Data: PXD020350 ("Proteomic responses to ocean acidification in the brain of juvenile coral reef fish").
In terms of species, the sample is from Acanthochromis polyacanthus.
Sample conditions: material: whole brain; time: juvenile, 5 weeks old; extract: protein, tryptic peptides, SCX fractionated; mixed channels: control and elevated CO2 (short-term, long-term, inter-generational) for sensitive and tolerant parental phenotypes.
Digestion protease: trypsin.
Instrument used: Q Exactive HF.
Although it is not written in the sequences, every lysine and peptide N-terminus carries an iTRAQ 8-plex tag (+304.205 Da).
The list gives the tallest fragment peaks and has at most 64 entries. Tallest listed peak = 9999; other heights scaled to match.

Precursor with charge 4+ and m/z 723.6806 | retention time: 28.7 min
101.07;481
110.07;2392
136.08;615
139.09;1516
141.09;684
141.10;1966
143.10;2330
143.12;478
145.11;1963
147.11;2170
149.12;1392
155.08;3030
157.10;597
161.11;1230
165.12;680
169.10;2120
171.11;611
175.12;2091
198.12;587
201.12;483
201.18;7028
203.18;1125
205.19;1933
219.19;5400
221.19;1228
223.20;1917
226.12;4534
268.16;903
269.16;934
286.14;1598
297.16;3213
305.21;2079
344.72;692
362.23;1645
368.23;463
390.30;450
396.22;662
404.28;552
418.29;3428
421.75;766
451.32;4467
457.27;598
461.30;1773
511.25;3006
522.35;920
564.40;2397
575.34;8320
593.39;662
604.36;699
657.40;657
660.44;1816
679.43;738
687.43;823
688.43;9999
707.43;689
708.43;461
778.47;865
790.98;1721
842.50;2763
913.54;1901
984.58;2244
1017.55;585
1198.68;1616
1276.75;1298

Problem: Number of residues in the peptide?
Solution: It contains 20 residues.

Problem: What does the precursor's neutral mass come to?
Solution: 2890.693 Da, i.e. (m/z − 1.00728) × 4.

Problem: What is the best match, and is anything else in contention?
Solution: {"GVNLPGAAVDLPAVSDKDIK": "very high"}

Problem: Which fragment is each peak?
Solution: {"226.12": "internal PGA", "268.16": "internal LPG", "286.14": "internal AVD", "297.16": "internal PGAA", "305.21": "intact tag", "362.23": "b1", "396.22": "internal PGAAV", "451.32": "y1", "461.30": "b2", "511.25": "internal PGAAVD", "564.40": "y2", "575.34": "b3", "657.40": "y6++", "660.44": "a4", "679.43": "y3", "688.43": "b4", "790.98": "y9++", "842.50": "b6", "913.54": "b7", "984.58": "b8", "1198.68": "b10"}

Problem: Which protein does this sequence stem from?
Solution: Pyruvate kinase (A0A3Q1FHT2), residues 209 to 228 (shared; other genes: 1).

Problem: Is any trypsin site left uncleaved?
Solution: 1 altogether: after K17.